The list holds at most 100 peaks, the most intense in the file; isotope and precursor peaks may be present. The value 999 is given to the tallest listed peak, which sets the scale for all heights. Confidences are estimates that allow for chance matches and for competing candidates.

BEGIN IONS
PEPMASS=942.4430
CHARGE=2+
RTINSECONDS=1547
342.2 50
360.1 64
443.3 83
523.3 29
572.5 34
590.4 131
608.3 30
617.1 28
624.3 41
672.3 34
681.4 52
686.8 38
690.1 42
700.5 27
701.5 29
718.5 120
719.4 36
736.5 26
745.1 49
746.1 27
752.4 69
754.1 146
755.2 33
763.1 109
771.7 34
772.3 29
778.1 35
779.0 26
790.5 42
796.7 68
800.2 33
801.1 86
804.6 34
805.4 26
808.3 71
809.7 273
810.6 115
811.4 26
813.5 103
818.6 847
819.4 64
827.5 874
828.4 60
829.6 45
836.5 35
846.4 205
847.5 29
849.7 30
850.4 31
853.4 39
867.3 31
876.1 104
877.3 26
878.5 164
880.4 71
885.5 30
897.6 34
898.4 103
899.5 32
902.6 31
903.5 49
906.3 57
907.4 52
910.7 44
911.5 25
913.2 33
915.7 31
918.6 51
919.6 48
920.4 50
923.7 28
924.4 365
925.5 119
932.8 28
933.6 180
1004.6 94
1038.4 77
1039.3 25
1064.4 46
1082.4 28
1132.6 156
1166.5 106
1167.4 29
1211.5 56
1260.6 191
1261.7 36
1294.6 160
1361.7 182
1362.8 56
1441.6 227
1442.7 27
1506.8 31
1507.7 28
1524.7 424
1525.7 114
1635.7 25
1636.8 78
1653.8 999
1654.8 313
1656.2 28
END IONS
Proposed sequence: KNTVFQQGTQQTYEPD
Confidence in the match: almost certain, 99%
Not ruled out: none found
Mods: none
Chemical formula: C81H122N22O30
Precursor error: +0.9 ppm
Share of listed intensity explained: 57%
Bonds covered: 12 of 15
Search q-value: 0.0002
Specificity: one end was not made by the enzyme
Stretches of unproven order: K1-V4
Assigned peaks:
1653.8 → b14
827.5 → b14++
1524.7 → b13
1654.8 → b14 isotope
1441.6 → y12
846.4 → b7
1260.6 → b11
1361.7 → b12
933.6 → precursor-H2O++
1294.6 → y11
1132.6 → b10
590.4 → b5
718.5 → b6
1525.7 → b13 isotope
763.1 → b13++
1166.5 → y10
876.1 → b15++
1004.6 → b9
443.3 → b4
1636.8 → b14-NH3
1038.4 → y9
880.4 → y7
752.4 → y6
360.1 → y3
1362.8 → b12 isotope
342.2 → y3-H2O
903.5 → b8
624.3 → y5
1261.7 → b11 isotope
719.4 → b6 isotope
1506.8 → b13-H2O
885.5 → b8-H2O
1167.4 → y10 isotope
523.3 → y4
847.5 → b7 isotope
1442.7 → y12 isotope
1039.3 → y9 isotope
1635.7 → b14-H2O

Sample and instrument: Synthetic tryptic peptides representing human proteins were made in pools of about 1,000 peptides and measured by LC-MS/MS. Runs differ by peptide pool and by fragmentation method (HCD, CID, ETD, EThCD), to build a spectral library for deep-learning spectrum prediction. Sample conditions: run type: standard; material: synthetic tryptic peptide pool. The spectra come from Orbitrap Fusion ETD, and fragmentation was by CID. Low-resolution MS/MS; allow 0.5 m/z on fragment masses. The peptides are synthetic standards.